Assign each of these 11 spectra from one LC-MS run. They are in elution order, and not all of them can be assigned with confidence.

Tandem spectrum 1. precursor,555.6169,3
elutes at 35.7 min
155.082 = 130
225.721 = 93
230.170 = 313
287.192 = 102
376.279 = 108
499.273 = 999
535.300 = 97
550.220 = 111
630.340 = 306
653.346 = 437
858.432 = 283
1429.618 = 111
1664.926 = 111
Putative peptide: [TMT6plex]-GPDPGPGPMGLMGPR (probable, 90%)
Identified fragments:
499.27: b3
653.35: b5
230.17: whole tag
630.34: y6
858.43: y8
155.08: int(PG)
287.19: b1

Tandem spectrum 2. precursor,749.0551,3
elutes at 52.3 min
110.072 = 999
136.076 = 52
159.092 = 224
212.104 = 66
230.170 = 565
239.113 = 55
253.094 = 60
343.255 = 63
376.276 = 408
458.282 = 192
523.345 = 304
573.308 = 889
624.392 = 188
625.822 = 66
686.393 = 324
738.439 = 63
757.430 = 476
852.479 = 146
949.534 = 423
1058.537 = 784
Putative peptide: [TMT6plex]-IDDIAWDHTPNNTFK[TMT6plex] (secure, 99%)
Identified fragments:
110.07: imm. H
573.31: b3
1058.54: b7
230.17: whole tag
757.43: b5
949.53: y6
376.28: y1
686.39: b4
523.35: y2
159.09: imm. W
458.28: b2
624.39: y3
852.48: y5
212.10: int(PN)
343.26: b1
738.44: y4
253.09: int(DH)
239.11: int(HT)

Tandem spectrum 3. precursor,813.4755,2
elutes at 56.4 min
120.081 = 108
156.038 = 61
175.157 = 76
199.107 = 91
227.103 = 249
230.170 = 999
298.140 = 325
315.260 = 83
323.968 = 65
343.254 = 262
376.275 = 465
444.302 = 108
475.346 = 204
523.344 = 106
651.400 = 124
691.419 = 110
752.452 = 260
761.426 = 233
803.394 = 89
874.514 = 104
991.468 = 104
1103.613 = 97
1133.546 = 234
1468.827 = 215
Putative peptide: [TMT6plex]-LTTESLTGAFK[TMT6plex] (secure, 99%)
Identified fragments:
230.17: whole tag
376.28: y1
343.25: b1
752.45: y5
761.43: b5
651.40: y4
444.30: b2
120.08: imm. F
523.34: y2
874.51: b6
1103.61: b9
315.26: a1

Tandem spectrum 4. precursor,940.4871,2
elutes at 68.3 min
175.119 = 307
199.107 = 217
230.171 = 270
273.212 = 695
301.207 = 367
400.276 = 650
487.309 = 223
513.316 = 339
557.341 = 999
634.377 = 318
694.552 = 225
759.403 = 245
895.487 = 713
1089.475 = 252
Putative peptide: [TMT6plex]-AVSFFNPESDTPLAR (secure, 99%)
Identified fragments:
557.34: y5
895.49: b6
273.21: a1
400.28: b2
301.21: b1
634.38: b4
175.12: y1
230.17: whole tag
759.40: y7
487.31: b3
199.11: int(TP)

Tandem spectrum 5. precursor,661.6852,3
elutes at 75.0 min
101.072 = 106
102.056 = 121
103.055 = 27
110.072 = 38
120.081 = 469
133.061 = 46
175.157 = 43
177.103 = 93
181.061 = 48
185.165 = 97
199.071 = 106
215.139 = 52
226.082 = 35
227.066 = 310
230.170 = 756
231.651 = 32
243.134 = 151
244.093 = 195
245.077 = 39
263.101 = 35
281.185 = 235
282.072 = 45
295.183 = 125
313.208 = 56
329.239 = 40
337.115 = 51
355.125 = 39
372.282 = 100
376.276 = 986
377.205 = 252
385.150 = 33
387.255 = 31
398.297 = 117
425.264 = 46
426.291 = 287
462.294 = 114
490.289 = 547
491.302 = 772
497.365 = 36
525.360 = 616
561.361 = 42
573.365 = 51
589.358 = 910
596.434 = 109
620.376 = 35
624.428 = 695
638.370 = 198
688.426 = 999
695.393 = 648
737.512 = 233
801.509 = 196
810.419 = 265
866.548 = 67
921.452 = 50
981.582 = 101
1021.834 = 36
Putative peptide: [TMT6plex]-M[Oxidation]IVVIEDQDGFDK[TMT6plex] (secure, 99%)
Identified fragments:
688.43: b4
376.28: y1
589.36: b3
491.30: y2
230.17: whole tag
624.43: b4-CH4SO
695.39: y4
525.36: b3-CH4SO
490.29: b2
120.08: imm. F
227.07: int(ED-H2O)
426.29: b2-CH4SO
810.42: y5
377.21: b1
737.51: b5-CH4SO
638.37: y3
801.51: b5
244.09: int(DQ)
243.13: int(IE)
102.06: imm. E
462.29: a2
101.07: imm. Q
981.58: b7-CH4SO
215.14: int(IE-CO)
921.45: y6-NH3
561.36: a3
245.08: int(ED)
263.10: int(FD)

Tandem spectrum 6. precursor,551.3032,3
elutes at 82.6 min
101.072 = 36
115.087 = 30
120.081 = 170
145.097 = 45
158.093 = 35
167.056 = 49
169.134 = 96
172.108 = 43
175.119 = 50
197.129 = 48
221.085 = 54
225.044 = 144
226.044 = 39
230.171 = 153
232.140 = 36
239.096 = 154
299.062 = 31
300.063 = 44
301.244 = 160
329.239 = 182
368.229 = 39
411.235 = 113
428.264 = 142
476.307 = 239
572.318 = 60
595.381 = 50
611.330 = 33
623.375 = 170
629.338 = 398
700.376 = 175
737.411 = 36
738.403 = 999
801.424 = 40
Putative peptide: [TMT6plex]-VFFDLTAGGSPVGR (secure, 99%)
Identified fragments:
738.40: b4
629.34: y7
476.31: b2
329.24: b1
700.38: y8
623.38: b3
120.08: imm. F
301.24: a1
230.17: whole tag
428.26: y4
411.24: y4-NH3
169.13: int(PV-CO)
572.32: y6
595.38: a3
175.12: y1
197.13: int(PV)
801.42: y9
232.14: y2
158.09: y1-NH3
611.33: y7-H2O

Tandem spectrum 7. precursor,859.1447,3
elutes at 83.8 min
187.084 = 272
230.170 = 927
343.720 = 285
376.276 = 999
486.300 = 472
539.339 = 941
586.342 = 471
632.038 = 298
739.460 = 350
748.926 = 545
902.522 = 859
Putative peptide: [TMT6plex]-AK[TMT6plex]PTDAEM[Oxidation]LEIYSLYK[TMT6plex] (probable, 90%)
Identified fragments:
376.28: y1
539.34: y2
230.17: whole tag
902.52: y5
486.30: b5^2
586.34: b7^2
739.46: y4

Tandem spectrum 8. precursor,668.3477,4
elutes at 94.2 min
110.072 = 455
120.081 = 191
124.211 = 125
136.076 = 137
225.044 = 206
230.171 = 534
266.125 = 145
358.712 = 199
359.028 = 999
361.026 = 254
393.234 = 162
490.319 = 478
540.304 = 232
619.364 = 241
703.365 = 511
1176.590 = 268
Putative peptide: [TMT6plex]-YFYPSAAFIHQALSEPENK[TMT6plex] (probable, 90%)
Identified fragments:
230.17: whole tag
703.37: b3
490.32: y2
110.07: imm. H
1176.59: b8
619.36: y3
540.30: b2
358.71: y4^2
120.08: imm. F
393.23: b1
266.13: int(HQ)
136.08: imm. Y

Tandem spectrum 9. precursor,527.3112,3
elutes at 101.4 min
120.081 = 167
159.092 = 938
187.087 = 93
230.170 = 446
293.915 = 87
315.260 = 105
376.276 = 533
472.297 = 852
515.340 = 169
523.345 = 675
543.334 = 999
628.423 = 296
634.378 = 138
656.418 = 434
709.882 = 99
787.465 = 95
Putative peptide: [TMT6plex]-IEAIWSQFK[TMT6plex] (secure, 99%)
Identified fragments:
543.33: b3
159.09: imm. W
472.30: b2
523.35: y2
376.28: y1
230.17: whole tag
656.42: b4
628.42: a4
515.34: a3
120.08: imm. F
634.38: y3-NH3
315.26: a1

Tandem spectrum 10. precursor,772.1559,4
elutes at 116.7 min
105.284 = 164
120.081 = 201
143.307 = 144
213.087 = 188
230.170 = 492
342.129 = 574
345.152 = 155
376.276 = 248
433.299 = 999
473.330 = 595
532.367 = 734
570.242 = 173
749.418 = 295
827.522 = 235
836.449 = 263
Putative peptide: [TMT6plex]-YVWASSEGGTFSGITPDEIDVIVGK[TMT6plex] (uncertain, 60%)
Identified fragments:
433.30: y2
532.37: y3
342.13: int(PDE)
230.17: whole tag
749.42: b4
836.45: b5
376.28: y1
120.08: imm. F
213.09: int(PD)
570.24: int(PDEID)

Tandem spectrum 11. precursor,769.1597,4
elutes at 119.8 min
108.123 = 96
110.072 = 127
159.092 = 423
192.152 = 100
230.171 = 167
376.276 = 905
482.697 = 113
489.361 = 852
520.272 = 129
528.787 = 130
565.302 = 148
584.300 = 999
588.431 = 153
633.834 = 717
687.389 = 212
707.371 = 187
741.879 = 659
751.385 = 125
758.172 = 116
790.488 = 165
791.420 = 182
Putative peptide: [TMT6plex]-LTQDHSQQVFSVLQQWESDVLK[TMT6plex] (probable, 90%)
Identified fragments:
584.30: b8^2
376.28: y1
489.36: y2
633.83: b9^2
741.88: b11-H2O^2
159.09: imm. W
687.39: b4
707.37: b10^2
791.42: b12-H2O^2
230.17: whole tag
790.49: y5
588.43: y3
520.27: b7^2
110.07: imm. H

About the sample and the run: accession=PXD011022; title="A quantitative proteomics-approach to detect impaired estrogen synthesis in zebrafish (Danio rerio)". Source organism: Danio rerio. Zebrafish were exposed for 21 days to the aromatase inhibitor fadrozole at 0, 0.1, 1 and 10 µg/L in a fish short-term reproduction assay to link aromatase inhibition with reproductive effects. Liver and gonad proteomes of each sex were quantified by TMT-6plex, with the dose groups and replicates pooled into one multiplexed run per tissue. Recorded for this sample: material: testis; time: 21 days exposure. Proteins were digested with trypsin. Instrument used: Q Exactive.